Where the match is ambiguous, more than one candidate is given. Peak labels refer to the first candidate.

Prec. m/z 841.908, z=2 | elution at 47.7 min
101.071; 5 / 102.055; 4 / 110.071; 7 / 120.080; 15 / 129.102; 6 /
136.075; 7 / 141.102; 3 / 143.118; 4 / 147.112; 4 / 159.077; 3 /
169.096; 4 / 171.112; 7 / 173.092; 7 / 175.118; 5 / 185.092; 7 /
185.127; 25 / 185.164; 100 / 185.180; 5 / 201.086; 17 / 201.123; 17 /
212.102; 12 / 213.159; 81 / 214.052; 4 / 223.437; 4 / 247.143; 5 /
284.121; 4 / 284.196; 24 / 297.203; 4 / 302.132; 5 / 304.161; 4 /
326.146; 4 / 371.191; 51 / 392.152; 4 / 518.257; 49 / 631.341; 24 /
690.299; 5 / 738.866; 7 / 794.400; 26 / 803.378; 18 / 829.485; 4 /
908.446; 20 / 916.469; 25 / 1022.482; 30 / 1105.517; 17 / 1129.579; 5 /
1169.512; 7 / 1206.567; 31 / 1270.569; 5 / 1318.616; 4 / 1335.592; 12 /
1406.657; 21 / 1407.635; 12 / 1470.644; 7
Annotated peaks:
  185.127 y1 +R[Label:13C(6)15N(4)]
  371.191 y3 +GE
  518.257 y4 +F
  631.341 y5 +L
  794.400 y6 +Y
  908.446 y7 +N
  1022.482 y8 +N
  1169.512 y9 +M[Oxidation]
  1270.569 y10 +T
  1470.644 y12 +AE
  213.159 b2 +IV
  284.196 b3 +A
  1206.567 y10-CH4SO
  1406.657 y12-CH4SO
  185.164 a2
  143.118 internal VA-CO
  171.112 internal VA
  173.092 internal AE-CO
  201.086 internal AE
  284.121 internal AET-H2O
  302.132 internal AET
  392.152 internal NNY
  102.055 imm(E)
  120.080 imm(F)
  136.075 imm(Y)
Sequences that fit:
* IVAETM[Oxidation]NNYLFGER[Label:13C(6)15N(4)] (secure, 99%)
PTMs: oxidation on M6 and a heavy SILAC label on R14
Intensity explained: 73%
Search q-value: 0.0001
Protein: MKI67 FHA domain-interacting nucleolar phosphoprotein (NIFK, Q9BYG3)
Residues: 101-114
Order not fixed by the main ion series: I1-V2, G12-E13

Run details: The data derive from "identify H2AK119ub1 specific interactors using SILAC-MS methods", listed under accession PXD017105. Source organism: Homo sapiens. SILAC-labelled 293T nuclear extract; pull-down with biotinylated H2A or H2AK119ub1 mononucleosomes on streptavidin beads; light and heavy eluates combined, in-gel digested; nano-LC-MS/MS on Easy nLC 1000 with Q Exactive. Experimental condition: strain: HEK293T; material: nuclear extract pull-down; extract: mononucleosome pull-down, in-gel digest; bait: H2AK119ub1 mononucleosome and unmodified H2A mononucleosome mixed. Proteins were cut into peptides with trypsin. Mass spectrometer: Q Exactive. Fragmentation method: HCD.